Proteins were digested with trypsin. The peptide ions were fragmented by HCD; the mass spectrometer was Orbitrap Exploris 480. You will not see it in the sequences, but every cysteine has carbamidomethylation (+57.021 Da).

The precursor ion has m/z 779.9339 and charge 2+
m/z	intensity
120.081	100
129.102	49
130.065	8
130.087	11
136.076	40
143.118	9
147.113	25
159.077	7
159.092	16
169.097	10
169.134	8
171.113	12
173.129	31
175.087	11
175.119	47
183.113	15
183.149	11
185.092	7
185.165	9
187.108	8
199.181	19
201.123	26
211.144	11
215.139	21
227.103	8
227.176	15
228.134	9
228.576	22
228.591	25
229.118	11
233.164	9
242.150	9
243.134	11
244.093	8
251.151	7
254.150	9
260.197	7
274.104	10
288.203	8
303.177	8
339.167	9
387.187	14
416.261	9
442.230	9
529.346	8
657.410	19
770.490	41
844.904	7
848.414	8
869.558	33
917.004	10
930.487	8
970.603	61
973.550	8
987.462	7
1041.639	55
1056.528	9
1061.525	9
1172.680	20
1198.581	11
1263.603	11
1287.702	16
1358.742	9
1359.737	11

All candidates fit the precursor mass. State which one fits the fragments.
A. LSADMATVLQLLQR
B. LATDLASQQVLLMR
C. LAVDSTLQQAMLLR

Selected: A, LSADMATVLQLLQR. b and y ions that find a matching peak: 14 for A, 1 for B and 2 for C.

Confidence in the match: firm, 99%
Assignments: y1 175.119; y2 303.177; y3 416.261; y4 529.346; y5 657.410; y6 770.490; y7 869.558; y8 970.603; y9 1041.639; y10 1172.680; y11 1287.702; y12 1358.742; b2 201.123; b4 387.187; b2-H2O 183.113; b3-H2O 254.150; a2 173.129; int. SAD 274.104; y12 iso1 1359.737